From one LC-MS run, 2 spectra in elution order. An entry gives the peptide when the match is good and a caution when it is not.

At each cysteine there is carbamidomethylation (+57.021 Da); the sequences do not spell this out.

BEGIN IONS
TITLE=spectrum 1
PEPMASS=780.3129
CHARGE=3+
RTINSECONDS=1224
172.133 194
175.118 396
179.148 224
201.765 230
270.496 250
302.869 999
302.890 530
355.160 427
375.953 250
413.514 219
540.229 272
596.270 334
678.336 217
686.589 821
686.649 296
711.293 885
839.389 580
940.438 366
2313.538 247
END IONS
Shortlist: no peptide assigned

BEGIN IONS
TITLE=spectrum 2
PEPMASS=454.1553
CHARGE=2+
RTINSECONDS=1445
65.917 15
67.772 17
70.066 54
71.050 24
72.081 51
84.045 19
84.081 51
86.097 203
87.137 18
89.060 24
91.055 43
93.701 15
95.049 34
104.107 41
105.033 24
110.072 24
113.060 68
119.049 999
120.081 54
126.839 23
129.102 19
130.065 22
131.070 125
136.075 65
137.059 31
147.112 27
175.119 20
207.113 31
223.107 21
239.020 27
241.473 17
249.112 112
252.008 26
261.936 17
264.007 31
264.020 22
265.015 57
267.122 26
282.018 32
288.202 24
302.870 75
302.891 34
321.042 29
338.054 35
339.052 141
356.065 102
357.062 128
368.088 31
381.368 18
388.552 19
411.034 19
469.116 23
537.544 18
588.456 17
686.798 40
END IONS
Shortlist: not identified

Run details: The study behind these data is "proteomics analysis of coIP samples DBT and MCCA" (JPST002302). This one is from Mus musculus. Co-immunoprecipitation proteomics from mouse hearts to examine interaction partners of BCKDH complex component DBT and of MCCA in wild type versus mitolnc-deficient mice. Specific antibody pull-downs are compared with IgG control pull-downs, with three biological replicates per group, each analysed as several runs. Experimental condition: genotype: wild type; treatment: IgG control pull-down. Proteins were proteolysed with trypsin. The fragmentation method was HCD, and the measurements were made on Q Exactive.